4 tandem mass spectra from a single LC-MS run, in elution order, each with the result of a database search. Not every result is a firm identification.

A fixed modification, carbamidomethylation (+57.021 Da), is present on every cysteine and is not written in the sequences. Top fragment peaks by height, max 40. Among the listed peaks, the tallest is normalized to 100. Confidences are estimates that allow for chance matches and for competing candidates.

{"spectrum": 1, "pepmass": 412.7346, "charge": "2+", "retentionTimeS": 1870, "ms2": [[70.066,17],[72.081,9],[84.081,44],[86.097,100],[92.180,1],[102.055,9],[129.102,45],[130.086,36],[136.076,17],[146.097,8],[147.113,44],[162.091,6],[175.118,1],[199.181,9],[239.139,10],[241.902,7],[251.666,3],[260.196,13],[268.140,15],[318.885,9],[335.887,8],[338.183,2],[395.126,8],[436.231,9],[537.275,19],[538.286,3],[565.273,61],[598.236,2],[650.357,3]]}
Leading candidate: [-17.0265]-QRPAEIK
Probability correct: 70%
Competing matches: something unlisted [30%]
Neutral mass: 823.455 Da
Matched peaks: imm. P 70.066, imm. K-NH3 84.081, imm. L/I 86.097, imm. E 102.055, y(1)-H2O 129.102, y(1)-NH3 130.086, y(1) 147.113, y(2) 260.196, b(2) 268.140, b(4) 436.231, a(5) 537.275, b(5) 565.273

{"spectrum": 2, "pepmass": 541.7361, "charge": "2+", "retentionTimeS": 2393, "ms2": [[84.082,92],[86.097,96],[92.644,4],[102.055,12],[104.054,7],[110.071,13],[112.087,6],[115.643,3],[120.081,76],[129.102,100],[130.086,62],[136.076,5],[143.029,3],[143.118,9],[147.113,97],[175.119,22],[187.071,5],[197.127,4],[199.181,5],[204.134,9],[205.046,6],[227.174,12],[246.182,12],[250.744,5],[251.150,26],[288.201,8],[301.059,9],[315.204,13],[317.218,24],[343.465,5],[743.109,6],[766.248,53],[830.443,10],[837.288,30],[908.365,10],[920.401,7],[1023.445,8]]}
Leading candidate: not identified
Neutral mass: 1081.458 Da

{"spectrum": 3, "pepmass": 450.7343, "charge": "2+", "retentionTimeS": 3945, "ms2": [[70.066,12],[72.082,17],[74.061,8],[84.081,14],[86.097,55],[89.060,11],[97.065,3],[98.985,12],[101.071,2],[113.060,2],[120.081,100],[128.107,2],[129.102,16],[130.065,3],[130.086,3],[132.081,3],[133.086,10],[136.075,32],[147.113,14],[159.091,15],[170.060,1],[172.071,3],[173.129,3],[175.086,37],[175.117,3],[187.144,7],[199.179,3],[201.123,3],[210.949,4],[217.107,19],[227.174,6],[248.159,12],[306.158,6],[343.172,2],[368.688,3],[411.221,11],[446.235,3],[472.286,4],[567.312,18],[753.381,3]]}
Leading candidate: FWGVYTK
Probability correct: 90%
Formula: C46H61N9O10
Precursor mass error: -0.1 ppm
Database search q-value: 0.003
Neutral mass: 899.454 Da
Matched peaks: imm. V 72.082, imm. T 74.061, imm. K-NH3 84.081, imm. F 120.081, y(1)-H2O 129.102, y(1)-NH3 130.086, imm. Y 136.075, y(1) 147.113, imm. W 159.091, y(2) 248.159, a(2) 306.158, internal WGV 343.172, y(6)-NH3 2+ 368.688, y(3) 411.221, y(5) 567.312

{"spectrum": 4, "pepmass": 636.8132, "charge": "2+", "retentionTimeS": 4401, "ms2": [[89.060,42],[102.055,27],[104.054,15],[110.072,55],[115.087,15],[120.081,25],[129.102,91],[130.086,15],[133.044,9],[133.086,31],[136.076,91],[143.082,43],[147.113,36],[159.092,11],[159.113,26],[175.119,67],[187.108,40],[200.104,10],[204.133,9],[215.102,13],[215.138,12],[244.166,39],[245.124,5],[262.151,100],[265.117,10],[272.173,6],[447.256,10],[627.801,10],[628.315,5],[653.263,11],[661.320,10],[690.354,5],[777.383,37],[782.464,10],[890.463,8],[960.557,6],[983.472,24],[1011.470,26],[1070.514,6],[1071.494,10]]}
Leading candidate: unassigned
Neutral mass: 1271.612 Da

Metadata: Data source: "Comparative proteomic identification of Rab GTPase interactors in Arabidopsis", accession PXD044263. The sample comes from Arabidopsis thaliana. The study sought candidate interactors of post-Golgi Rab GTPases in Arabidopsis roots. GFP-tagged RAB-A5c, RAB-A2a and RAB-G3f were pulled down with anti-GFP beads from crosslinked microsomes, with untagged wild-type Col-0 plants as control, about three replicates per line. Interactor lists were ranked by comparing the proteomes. Conditions of this sample: strain: Col-0; material: roots; treatment: naphthyl acetic acid; dose: 5 µM; time: 3 days after treatment (17 days growth); medium: 0.3x Murashige and Skoog, 1% sucrose, liquid; extract: anti-GFP co-immunoprecipitation of crosslinked microsomes. Enzyme used for proteolysis: trypsin. The peptides were measured on Q Exactive.